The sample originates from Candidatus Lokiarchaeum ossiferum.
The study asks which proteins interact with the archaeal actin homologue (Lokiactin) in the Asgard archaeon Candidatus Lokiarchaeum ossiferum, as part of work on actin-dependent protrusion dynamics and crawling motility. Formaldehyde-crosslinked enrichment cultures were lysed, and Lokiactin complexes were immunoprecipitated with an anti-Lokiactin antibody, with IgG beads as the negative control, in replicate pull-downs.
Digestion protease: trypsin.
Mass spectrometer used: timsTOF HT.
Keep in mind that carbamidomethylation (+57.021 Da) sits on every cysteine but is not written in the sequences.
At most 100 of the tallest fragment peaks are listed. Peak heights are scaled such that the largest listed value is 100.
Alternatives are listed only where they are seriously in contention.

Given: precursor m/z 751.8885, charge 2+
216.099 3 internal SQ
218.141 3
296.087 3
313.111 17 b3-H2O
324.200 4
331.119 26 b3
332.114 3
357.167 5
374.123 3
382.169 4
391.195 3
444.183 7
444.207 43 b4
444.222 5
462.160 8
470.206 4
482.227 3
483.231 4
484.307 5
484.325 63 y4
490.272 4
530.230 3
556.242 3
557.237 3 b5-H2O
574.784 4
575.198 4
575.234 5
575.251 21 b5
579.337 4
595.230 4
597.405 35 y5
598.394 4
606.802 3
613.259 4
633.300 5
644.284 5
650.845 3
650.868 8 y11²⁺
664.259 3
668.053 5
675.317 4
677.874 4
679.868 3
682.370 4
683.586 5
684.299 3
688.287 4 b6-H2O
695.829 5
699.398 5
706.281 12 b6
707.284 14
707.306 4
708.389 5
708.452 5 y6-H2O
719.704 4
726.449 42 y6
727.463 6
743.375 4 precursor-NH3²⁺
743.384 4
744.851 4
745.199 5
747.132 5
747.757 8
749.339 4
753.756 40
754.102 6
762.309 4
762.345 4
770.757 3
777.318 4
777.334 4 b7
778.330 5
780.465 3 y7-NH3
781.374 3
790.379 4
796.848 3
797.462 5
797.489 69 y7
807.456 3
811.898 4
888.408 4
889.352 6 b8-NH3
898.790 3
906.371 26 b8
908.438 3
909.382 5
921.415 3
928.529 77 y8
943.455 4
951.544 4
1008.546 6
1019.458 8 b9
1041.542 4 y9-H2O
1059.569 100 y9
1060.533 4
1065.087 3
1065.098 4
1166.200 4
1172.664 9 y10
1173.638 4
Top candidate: DSQIMMAEIPIVR 0.99
Mods: none
Precursor error: -0.5 ppm
Backbone bonds with an ion: 8 of 12
Taxon: Candidatus Lokiarchaeum
Measured neutral mass: 1501.762 Da
Residues whose order the peaks leave open: D1-S2, P10-R13